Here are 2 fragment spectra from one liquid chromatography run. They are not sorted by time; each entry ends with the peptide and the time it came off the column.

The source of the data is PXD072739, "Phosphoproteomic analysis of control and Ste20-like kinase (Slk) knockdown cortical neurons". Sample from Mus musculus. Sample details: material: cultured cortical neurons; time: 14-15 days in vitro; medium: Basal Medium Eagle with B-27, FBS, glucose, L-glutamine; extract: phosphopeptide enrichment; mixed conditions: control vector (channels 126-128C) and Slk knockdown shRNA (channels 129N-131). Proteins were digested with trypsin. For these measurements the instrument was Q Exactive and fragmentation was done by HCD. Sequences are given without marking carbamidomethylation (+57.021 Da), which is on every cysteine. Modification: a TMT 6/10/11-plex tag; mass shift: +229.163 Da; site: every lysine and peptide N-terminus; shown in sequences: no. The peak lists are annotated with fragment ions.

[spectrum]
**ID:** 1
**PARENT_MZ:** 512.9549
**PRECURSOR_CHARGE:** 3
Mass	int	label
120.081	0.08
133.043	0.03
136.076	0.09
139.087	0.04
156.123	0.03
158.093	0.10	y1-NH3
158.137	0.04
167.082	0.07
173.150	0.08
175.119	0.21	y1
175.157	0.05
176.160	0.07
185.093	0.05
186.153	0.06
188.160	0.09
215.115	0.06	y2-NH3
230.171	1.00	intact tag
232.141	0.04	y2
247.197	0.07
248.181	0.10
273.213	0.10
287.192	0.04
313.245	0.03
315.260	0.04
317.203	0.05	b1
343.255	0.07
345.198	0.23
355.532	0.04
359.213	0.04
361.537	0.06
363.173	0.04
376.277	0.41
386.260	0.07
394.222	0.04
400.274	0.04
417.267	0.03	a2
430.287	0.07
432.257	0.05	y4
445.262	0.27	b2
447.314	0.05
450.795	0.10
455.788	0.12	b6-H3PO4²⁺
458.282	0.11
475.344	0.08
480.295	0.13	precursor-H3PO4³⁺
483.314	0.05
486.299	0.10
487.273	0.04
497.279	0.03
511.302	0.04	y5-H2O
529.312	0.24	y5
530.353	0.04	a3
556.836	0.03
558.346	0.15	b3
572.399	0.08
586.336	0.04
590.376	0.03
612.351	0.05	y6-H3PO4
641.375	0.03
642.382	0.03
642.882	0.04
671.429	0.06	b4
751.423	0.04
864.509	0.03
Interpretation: SQILRT[+79.9663]PSLGR
How sure: very strong
Other contenders: none
tR = 84.8 min

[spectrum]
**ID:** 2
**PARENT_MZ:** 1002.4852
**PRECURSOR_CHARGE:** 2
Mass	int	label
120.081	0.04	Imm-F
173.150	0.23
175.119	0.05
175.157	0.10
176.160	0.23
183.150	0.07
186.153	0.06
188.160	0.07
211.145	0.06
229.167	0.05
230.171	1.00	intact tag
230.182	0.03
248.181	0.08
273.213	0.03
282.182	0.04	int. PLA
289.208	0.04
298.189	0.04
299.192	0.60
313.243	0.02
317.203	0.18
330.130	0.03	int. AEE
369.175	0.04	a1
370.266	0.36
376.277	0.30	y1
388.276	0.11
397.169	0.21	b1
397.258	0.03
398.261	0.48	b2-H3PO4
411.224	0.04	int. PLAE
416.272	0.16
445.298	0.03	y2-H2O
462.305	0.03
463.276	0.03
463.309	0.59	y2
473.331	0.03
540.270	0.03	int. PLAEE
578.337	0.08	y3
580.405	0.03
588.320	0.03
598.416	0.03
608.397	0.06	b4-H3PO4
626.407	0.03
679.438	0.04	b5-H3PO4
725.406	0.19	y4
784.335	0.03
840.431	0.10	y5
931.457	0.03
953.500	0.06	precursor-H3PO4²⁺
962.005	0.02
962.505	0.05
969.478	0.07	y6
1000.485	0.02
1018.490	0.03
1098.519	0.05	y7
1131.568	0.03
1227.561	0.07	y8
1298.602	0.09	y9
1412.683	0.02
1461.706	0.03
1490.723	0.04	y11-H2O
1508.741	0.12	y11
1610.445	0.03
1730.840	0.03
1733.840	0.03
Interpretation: S[+79.9663]VPLAEEEDFDSK
How sure: very strong
Other contenders: none
tR = 104.0 min